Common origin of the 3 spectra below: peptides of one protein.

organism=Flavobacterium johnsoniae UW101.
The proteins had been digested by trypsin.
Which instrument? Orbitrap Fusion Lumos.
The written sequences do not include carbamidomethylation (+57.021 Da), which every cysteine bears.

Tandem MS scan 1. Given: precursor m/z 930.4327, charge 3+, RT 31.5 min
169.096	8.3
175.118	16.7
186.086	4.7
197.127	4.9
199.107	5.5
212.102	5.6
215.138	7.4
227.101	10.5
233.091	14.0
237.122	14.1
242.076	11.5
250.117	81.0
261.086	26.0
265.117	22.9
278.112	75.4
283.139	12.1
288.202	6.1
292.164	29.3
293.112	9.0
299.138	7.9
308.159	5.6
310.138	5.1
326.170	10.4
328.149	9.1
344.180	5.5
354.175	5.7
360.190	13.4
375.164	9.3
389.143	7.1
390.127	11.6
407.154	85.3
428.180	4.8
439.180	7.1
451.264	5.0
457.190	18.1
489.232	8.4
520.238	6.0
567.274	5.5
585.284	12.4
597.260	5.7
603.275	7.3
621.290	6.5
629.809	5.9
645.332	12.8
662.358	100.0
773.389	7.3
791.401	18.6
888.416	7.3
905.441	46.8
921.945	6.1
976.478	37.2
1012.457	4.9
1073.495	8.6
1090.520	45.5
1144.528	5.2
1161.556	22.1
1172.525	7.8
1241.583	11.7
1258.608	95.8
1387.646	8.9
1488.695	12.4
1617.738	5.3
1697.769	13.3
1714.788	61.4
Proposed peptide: NYEITYYKPETEPANANEPNYIR
Confidence: 99%
Marked peaks: internal PA = 169.096; y1 = 175.118; internal AN = 186.086; internal IT-H2O = 197.127; internal PE-CO = 199.107; internal PN = 212.102; internal IT = 215.138; internal PE = 227.101; internal TY-CO = 237.122; a2 = 250.117; b2-NH3 = 261.086; internal TY = 265.117; b2 = 278.112; internal PAN = 283.139; y2 = 288.202; internal YK = 292.164; internal YE = 293.112; internal PET-H2O = 310.138; internal EIT-H2O = 326.170; internal PET = 328.149; internal EIT = 344.180; internal PANA = 354.175; internal PNY = 375.164; b3-H2O = 389.143; b3-NH3 = 390.127; b3 = 407.154; internal TYY = 428.180; y3 = 451.264; internal PETE = 457.190; b4 = 520.238; internal PANANE = 597.260; b5-H2O = 603.275; b5 = 621.290; y11^2 = 629.809; y5-NH3 = 645.332; y5 = 662.358; y6-H2O = 773.389; y6 = 791.401; y7-NH3 = 888.416; y7 = 905.441; y16^2 = 921.945; y8 = 976.478; y9-NH3 = 1073.495; y9 = 1090.520; y10-NH3 = 1144.528; y10 = 1161.556; y11-NH3 = 1241.583; y11 = 1258.608; y12 = 1387.646; y13 = 1488.695; y14 = 1617.738; y15-NH3 = 1697.769; y15 = 1714.788

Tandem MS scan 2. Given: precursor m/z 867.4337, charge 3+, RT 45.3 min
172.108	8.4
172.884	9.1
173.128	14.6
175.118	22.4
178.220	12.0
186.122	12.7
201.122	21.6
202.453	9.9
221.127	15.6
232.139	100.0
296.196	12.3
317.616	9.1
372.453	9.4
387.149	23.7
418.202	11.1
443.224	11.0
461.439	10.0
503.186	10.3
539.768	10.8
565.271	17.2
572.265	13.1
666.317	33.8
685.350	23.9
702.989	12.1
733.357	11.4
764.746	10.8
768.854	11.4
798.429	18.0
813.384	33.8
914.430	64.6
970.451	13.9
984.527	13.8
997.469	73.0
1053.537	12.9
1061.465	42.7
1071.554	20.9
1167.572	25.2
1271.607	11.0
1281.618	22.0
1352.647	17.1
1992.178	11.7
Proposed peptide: GKDAAEIISVSLANGIM[Oxidation]TFTFADGR
Confidence: 99%
Marked peaks: internal IS-CO = 173.128; y1 = 175.118; b2 = 186.122; internal IS = 201.122; y2 = 232.139; internal DAAE = 387.149; y4 = 418.202; b5 = 443.224; y5 = 565.271; b6 = 572.265; y6 = 666.317; b7 = 685.350; b8 = 798.429; y7 = 813.384; y8 = 914.430; b10 = 984.527; y9-CH4SO = 997.469; y9 = 1061.465; b11 = 1071.554; y11-CH4SO = 1167.572; y12-CH4SO = 1281.618; y13-CH4SO = 1352.647

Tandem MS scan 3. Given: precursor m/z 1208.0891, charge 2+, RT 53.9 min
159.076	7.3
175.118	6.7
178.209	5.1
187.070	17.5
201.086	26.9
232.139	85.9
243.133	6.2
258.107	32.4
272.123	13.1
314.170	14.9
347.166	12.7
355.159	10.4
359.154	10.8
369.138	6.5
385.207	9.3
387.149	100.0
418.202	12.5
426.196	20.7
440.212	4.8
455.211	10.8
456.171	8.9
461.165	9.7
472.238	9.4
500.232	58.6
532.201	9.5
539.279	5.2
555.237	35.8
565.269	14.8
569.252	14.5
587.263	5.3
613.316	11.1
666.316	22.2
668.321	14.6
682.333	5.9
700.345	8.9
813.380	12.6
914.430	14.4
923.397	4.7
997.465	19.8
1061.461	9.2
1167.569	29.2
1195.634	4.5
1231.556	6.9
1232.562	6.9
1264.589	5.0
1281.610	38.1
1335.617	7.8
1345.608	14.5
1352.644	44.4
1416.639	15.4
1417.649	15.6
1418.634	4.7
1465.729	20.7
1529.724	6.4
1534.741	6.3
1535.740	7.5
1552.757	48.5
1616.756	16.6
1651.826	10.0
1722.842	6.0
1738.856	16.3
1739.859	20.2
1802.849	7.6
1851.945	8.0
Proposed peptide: DAAEIISVSLANGIM[Oxidation]TFTFADGR
Confidence: 99%
Marked peaks: a2 = 159.076; y1 = 175.118; b2 = 187.070; internal AE = 201.086; y2 = 232.139; internal EI = 243.133; b3 = 258.107; internal AAE = 272.123; internal AEI = 314.170; y3 = 347.166; a4 = 359.154; b4-H2O = 369.138; internal AAEI = 385.207; b4 = 387.149; y4 = 418.202; a5 = 472.238; b5 = 500.232; y5 = 565.269; b6 = 613.316; y6 = 666.316; b7-H2O = 682.333; b7 = 700.345; y7 = 813.380; y8 = 914.430; y9-CH4SO = 997.465; y9 = 1061.461; b12-NH3 = 1167.569; y11 = 1231.556; y11 iso1 = 1232.562; y12-CH4SO = 1281.610; y12 = 1345.608; y13-CH4SO = 1352.644; y13 = 1416.639; y13 iso1 = 1417.649; y14-CH4SO = 1465.729; y14 = 1529.724; y15-CH4SO = 1552.757; y15 = 1616.756; y16-CH4SO = 1651.826; y17-CH4SO = 1738.856; y17-CH4SO iso1 = 1739.859; y17 = 1802.849; y18-CH4SO = 1851.945

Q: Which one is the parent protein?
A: PKD domain containing protein (Fjoh_1873, A5FIR6).

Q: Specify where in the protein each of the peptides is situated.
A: GKDAAEIISVSLANGIMTFTFADGR (137-161), DAAEIISVSLANGIMTFTFADGR (139-161), NYEITYYKPETEPANANEPNYIR (374-396).

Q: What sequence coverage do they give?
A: They cover 9% of the protein, 48 of its 519 residues.